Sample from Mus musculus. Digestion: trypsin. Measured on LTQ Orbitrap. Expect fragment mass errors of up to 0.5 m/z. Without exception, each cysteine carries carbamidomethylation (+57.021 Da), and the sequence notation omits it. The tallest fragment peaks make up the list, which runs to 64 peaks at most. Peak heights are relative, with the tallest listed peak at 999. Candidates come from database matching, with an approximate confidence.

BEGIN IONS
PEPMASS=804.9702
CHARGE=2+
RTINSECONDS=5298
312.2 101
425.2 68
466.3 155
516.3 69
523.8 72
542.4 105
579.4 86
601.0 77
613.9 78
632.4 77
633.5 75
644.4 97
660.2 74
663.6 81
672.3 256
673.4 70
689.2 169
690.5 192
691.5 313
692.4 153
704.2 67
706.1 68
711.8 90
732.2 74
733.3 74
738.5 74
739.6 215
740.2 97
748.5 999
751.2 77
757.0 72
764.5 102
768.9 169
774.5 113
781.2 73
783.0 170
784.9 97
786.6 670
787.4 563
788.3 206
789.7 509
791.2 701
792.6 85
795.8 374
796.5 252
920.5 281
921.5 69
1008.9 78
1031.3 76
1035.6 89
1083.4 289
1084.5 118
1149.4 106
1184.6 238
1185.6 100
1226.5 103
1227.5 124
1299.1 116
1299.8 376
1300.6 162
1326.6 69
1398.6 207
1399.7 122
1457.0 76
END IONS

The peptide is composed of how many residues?
Number of residues: 14.

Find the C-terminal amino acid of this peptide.
Lysine [K].

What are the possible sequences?
  IPVDTYNNILTVLK(+6.02) | 0.99

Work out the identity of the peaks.
425.2 -> b4, 466.3 -> y4, 542.4 -> y9^2, 579.4 -> y5, 689.2 -> b6, 748.5 -> y13^2, 795.8 -> precursor-H2O^2, 920.5 -> y8, 921.5 -> y8+i, 1083.4 -> y9, 1084.5 -> y9+i, 1184.6 -> y10, 1185.6 -> y10+i, 1226.5 -> b11-H2O, 1227.5 -> b11-NH3, 1299.8 -> y11, 1300.6 -> y11+i, 1326.6 -> b12-NH3, 1398.6 -> y12, 1399.7 -> y12+i